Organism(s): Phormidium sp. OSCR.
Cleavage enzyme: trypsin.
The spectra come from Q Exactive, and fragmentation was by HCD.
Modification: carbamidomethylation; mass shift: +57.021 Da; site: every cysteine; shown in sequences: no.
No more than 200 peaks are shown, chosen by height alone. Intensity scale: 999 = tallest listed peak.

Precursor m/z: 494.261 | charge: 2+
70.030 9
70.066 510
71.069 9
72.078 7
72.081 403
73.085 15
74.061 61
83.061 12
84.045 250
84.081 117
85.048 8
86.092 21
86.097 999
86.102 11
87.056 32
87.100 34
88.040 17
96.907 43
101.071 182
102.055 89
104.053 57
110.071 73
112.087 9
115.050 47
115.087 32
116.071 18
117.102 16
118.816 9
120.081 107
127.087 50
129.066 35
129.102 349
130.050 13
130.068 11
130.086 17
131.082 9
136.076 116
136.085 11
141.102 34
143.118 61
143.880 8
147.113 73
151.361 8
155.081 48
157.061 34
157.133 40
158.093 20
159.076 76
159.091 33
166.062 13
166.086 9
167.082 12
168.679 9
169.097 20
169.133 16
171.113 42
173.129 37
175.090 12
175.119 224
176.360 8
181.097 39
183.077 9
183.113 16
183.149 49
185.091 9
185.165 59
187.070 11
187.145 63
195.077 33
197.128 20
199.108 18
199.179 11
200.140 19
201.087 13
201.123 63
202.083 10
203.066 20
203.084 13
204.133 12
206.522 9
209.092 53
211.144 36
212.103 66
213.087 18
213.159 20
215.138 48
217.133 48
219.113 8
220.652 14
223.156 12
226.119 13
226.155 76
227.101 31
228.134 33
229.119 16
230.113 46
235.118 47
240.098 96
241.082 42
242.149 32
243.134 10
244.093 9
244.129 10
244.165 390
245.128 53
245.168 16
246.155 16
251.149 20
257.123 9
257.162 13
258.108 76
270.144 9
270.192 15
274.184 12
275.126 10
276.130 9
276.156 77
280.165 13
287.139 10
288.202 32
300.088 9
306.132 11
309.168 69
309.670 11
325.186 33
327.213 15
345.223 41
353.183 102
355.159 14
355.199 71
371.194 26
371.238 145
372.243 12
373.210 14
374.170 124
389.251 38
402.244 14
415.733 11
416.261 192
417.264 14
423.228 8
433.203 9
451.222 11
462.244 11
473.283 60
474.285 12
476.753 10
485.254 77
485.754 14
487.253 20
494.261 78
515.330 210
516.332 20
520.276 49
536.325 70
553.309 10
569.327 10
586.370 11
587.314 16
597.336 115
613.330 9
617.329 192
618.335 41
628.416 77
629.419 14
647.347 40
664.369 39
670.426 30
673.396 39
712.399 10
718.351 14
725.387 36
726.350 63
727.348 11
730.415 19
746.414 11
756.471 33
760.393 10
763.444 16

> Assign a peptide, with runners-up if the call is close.
QELPFEPK (prob. 0.95)

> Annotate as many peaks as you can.
86.097 = Imm-L/I, 70.066 = Imm-P, 244.165 = y2, 129.102 = y1-H2O, 84.045 = Imm-E-H2O, 617.329 = y5, 101.071 = a1, 374.170 = internal-PFE, 84.081 = Imm-K-NH3, 120.081 = Imm-F, 353.183 = b3-H2O, 240.098 = b2-H2O, 102.055 = Imm-E, 494.261 = parent++, 485.254 = parent-H2O++, 226.155 = y2-H2O, 258.108 = b2, 147.113 = y1, 355.199 = y3-H2O, 309.168 = y5++, 726.350 = b6-H2O, 520.276 = y4, 230.113 = a2, 241.082 = b2-NH3, 618.335 = y5 isotope, 87.100 = Imm-L/I isotope, 371.194 = b3, 487.253 = internal-ELPF, 730.415 = y6, 130.086 = y1-NH3, 245.168 = y2 isotope, 485.754 = parent-H2O++ isotope, 373.210 = y3, 727.348 = b6-H2O isotope, 309.670 = y5++ isotope, 451.222 = b4-NH3, 712.399 = y6-H2O, 71.069 = Imm-P isotope, 85.048 = Imm-E-H2O isotope

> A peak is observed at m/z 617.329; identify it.
Ion y5 is the peak at m/z 617.329: the last 5 residues (PFEPK), charge 1+.

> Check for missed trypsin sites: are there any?
There are none.

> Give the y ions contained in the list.
y1, y2, y3, y4, y5 and y6.